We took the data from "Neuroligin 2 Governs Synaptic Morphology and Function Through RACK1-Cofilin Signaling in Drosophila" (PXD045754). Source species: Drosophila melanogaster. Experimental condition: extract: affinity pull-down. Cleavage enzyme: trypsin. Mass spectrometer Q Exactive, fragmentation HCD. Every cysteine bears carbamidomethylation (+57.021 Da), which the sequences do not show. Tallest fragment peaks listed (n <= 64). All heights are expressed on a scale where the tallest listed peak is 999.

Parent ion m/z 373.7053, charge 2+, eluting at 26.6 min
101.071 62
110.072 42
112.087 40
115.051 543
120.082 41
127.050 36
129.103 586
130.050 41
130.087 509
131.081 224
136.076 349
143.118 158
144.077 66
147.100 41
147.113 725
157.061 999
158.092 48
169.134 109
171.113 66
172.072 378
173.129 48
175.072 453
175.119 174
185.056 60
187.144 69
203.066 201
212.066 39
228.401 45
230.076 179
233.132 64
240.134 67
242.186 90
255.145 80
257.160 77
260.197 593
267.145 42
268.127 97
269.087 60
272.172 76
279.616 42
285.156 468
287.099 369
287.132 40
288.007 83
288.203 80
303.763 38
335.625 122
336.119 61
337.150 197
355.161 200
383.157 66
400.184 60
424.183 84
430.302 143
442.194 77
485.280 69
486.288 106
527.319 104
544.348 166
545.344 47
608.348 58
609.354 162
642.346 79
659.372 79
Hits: {"SDNGLLK": 0.98}
Modified residues: none
Monoisotopic mass: 745.3970 Da
Explained intensity: 44%
Bond coverage: 5 of 6
Measured neutral mass: 745.396 Da
Fragment annotation: y1 at 147.113; y2 at 260.197; y1-H2O at 129.103; y1-NH3 at 130.087; int. NGL at 285.156; a2 at 175.072; int. DNG at 287.099; b2 at 203.066; y5 at 544.348; y4 at 430.302; y5-NH3 at 527.319; y2-H2O at 242.186; y6 at 659.372; y6-NH3 at 642.346; int. DNGL at 400.184; b2-H2O at 185.056